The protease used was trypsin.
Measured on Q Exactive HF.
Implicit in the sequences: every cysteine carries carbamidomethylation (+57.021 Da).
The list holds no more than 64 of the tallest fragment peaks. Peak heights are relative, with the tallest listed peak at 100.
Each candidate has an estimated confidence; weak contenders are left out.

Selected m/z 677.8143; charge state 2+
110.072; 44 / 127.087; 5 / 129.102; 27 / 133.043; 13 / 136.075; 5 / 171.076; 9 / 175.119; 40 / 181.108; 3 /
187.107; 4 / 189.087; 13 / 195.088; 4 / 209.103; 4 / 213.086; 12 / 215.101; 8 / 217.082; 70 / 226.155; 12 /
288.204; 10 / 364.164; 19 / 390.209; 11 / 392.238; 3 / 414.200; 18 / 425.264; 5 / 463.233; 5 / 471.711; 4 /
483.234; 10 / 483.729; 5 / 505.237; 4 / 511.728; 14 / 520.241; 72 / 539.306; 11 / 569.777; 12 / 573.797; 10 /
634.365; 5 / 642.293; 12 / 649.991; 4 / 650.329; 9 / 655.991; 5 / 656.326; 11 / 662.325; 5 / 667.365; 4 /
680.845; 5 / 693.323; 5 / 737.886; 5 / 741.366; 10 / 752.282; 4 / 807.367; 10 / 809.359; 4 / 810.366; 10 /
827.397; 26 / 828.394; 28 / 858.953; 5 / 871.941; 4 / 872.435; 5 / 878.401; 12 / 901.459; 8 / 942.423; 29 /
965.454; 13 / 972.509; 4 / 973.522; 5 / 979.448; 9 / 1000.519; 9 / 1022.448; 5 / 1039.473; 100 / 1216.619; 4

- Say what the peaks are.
  175.119 (y1 +R); 288.204 (y2 +I); 425.264 (y3 +H); 539.306 (y4 +N); 667.365 (y5 +Q); 827.397 (y6 +C); 414.200 (y6++); 942.423 (y7 +D); 471.711 (y7++); 1039.473 (y8 +P); 520.241 (y8++); 569.777 (y9++ +V); 217.082 (b2 +TD); 810.366 (y6-NH3); 1022.448 (y8-NH3); 511.728 (y8-NH3++); 189.087 (a2); 187.107 (internal DV-CO); 213.086 (internal PD); 215.101 (internal DV); 752.282 (internal PDCQNH); 110.072 (Imm-H); 133.043 (Imm-C(cam))

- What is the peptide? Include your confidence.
  TDVPDCQNHIR
Assignment confidence: 0.99
Could also be: nothing close

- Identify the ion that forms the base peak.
  The peak at m/z 1039.473 comes from y8, that is, the last 8 residues (PDCQNHIR), charge 1+.

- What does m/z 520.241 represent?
  Assignment for m/z 520.241: y8++, i.e. the last 8 residues (PDCQNHIR), charge 2+.

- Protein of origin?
  Sema domain-containing protein (DPMN_157639, A0A9D4EJU0), residues 327 to 337 (not unique: other genes encoding it, 2).